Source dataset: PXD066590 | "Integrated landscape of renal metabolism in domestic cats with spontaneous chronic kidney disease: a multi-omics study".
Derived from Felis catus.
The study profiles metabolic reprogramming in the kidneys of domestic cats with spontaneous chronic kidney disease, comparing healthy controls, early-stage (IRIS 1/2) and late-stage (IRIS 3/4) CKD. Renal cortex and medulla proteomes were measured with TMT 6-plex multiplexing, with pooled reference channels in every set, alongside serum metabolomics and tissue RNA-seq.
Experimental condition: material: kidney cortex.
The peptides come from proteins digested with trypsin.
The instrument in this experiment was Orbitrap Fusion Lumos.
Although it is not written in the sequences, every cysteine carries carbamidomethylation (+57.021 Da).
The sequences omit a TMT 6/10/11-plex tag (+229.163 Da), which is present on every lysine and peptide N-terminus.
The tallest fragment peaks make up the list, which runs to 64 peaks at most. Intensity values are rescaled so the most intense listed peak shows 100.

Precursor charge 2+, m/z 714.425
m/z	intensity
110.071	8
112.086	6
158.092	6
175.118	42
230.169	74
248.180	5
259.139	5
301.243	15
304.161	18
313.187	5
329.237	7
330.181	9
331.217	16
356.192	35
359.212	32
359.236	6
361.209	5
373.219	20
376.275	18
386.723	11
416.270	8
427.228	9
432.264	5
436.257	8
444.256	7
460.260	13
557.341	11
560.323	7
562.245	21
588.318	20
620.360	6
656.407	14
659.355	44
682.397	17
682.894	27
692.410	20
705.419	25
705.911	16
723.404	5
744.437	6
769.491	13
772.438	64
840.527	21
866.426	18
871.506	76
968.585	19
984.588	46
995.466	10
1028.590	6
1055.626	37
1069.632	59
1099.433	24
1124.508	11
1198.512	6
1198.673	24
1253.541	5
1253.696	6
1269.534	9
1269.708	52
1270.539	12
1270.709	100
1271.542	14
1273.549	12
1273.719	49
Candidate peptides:
1. ETQALVLAPTR | 0.99
Modifications: only the fixed ones
Matched intensity: 56%
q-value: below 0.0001
Protein's organism: Felis catus
Neutral mass: 1426.835 Da
Order taken from the database: P9-T10
Peak annotations:
* 871.51 = b6
* 230.17 = whole tag
* 772.44 = b5
* 1069.63 = y10
* 984.59 = b7
* 659.36 = b4
* 175.12 = y1
* 1055.63 = b8
* 356.19 = y3-NH3
* 359.21 = b1
* 705.42 = parent-H2O++
* 840.53 = y8
* 588.32 = b3
* 373.22 = y3
* 968.59 = y9
* 705.91 = parent-NH3++
* 331.22 = a1
* 656.41 = y6
* 460.26 = b2
* 769.49 = y7
* 557.34 = y5
* 427.23 = y4-NH3
* 444.26 = y4
* 560.32 = a3
* 158.09 = y1-NH3
* 112.09 = immonium R-NH3
* 313.19 = int. QAL
* 259.14 = y2-NH3
* 432.26 = a2